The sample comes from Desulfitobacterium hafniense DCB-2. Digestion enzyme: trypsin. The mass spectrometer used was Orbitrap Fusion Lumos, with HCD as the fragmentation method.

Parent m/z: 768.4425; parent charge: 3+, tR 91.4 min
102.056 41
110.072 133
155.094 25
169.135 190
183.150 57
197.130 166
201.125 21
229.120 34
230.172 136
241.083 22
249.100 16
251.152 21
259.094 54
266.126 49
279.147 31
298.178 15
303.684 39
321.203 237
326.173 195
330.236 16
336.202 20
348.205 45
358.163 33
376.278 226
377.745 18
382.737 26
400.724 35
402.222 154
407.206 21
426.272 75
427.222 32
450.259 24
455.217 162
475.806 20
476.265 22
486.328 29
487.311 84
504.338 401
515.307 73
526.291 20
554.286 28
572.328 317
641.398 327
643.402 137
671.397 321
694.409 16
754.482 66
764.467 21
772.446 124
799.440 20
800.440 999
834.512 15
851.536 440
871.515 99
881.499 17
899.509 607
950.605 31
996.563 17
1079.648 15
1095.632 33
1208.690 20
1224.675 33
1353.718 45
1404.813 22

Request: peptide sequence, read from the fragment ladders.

The 3+ precursor ion, m/z 768.4425, has neutral mass 2302.306 Da.

y ladder from the C-terminus, baseline water + proton = 19.018:
y1 376.278: +357.260 = K(+229.16)
y2 504.338: +128.060 = Q
y3 641.398: +137.060 = H
y4 754.482: +113.084 = L/I
y5 851.536: +97.054 = P
y6 950.605: +99.069 = V
y7 1079.648: +129.043 = E
y8 1208.690: +129.042 = E
y10 1404.813: +196.123 = a gap that fits P + V (order open)
Difference between MH+ and the last y ion: 898.50 = an unassigned stretch

b ladder from the N-terminus, baseline proton = 1.007:
b2 402.222: +401.215 = a gap that fits D + G, after taking off the terminal +229.16 (order open)
b3 515.307: +113.085 = L/I
b4 572.328: +57.021 = G
b5 671.397: +99.069 = V
b6 800.440: +129.043 = E
b7 899.509: +99.069 = V
b8 996.563: +97.054 = P
b9 1095.632: +99.069 = V
b10 1224.675: +129.043 = E
b11 1353.718: +129.043 = E

The steps fix <gap 401.215>LGVEVPVEEVPLHQK[+229.1629], where a mass stands for residues that they leave open. Read L as L or I.

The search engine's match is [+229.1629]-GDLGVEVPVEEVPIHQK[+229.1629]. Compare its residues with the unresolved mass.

401.215 Da is [+229.1629]-GD, whose residues add up to 401.211.
Its calculated mass is 2302.294 Da, and the precursor gives 2302.306.

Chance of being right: 0.99
Assigned peaks:
- imm. E, 102.06
- imm. H, 110.07
- internal-VP-CO, 169.14
- internal-VP, 197.13
- internal-DL-CO, 201.13
- internal-DL, 229.12
- intact tag, 230.17
- internal-EE-H2O, 241.08
- internal-IH, 251.15
- internal-EE, 259.09
- internal-HQ, 266.13
- y3²⁺, 321.20
- internal-EVP, 326.17
- internal-PIH, 348.21
- internal-VEE, 358.16
- y1, 376.28
- y4²⁺, 377.75
- b2, 402.22
- y5²⁺, 426.27
- internal-PVEE, 455.22
- y6²⁺, 475.81
- internal-PIHQ, 476.27
- y2-H2O, 486.33
- a3, 487.31
- y2, 504.34
- b3, 515.31
- internal-PVEEV, 554.29
- b4, 572.33
- y3, 641.40
- a5, 643.40
- b5, 671.40
- y4, 754.48
- a6, 772.45
- b6, 800.44
- y5-NH3, 834.51
- y5, 851.54
- a7, 871.52
- b7-H2O, 881.50
- b7, 899.51
- y6, 950.61
- b8, 996.56
- y7, 1079.65
- b9, 1095.63
- y8, 1208.69
- b10, 1224.68
- b11, 1353.72
- y10, 1404.81